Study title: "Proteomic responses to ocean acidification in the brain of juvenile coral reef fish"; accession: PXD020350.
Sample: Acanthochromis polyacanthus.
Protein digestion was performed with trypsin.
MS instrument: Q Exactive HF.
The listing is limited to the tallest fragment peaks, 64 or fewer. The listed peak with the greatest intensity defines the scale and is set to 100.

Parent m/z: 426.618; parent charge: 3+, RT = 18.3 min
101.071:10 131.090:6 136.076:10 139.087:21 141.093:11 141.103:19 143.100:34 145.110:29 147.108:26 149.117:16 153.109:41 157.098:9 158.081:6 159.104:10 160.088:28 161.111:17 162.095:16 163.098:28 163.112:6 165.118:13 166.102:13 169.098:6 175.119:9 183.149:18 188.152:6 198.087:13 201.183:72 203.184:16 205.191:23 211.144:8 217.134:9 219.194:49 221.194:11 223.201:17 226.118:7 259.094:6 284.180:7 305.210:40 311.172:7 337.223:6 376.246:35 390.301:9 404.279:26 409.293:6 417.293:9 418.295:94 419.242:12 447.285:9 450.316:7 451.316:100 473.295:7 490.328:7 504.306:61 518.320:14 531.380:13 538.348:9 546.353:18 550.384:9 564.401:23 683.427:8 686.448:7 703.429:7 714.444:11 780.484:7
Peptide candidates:
1) [iTRAQ8plex]-AAGPLLK[iTRAQ8plex], 95%
Mods: an iTRAQ 8-plex tag on the N-terminus and an iTRAQ 8-plex tag on K7; Formula: C45[13C]14H104N14[15N]2O14; Monoisotopic mass: 1276.8328 Da; Intensity explained: 24%; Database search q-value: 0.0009; Protein match: Mono-ADP ribosylhydrolase 1 (A0A3Q1F3E1); Position in protein: 225-231; Observed mass: 1276.832 Da; Residues the ladder does not order: P4-L5
Peaks accounted for:
cleaved tag: 305.21
b1: 376.25
b2: 447.29
y1: 451.32
b3: 504.31
y2: 564.40
a5: 686.45
b5: 714.44